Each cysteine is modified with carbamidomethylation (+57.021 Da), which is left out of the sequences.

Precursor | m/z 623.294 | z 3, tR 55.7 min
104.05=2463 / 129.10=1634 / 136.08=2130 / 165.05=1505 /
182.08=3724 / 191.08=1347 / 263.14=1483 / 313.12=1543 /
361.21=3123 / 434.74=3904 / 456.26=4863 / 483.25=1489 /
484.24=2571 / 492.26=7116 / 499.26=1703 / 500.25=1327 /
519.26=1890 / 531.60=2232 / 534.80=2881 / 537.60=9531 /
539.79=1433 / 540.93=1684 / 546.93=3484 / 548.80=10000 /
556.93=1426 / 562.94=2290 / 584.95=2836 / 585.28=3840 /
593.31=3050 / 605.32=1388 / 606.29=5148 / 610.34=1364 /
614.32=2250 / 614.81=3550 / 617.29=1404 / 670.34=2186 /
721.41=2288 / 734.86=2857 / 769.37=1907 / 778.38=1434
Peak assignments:
mz,ion
182.08,y1 +Y
313.12,y2 +M
584.95,y14 3+
500.25,b8 2+
606.29,b10 2+ +PD
670.34,b11 2+ +K
734.86,b12 2+ +E
778.38,b13 2+ +S
769.37,b13-H2O 2+
617.29,p-H2O 3+
104.05,M immonium
136.08,Y immonium
585.28,y14 3+ isotope
Rank 1: DERTPRLMPDKESMY [confident, 99%]
Modified residues: none
Chemical formula: C78H126N22O27S2
Monoisotopic mass: 1866.8604 Da
Explained intensity: 29%
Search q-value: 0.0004
Source protein: Ganglioside-induced differentiation-associated protein 1 (GDAP1, Q8TB36)
Neutral mass: 1866.860 Da
Order not shown by the fragments: E2-M8, P9-D10

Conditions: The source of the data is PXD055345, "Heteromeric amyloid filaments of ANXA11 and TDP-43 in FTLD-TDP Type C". Source species: Homo sapiens. Recorded for this sample: material: prefrontal cortex, sarkosyl-insoluble filament extract; clinical group: FTLD-TDP type C; extract: sarkosyl-insoluble, chymotrypsin digest; fraction: 3. Digest: chymotrypsin. MS2 spectra: HCD, acquired on Q Exactive Plus.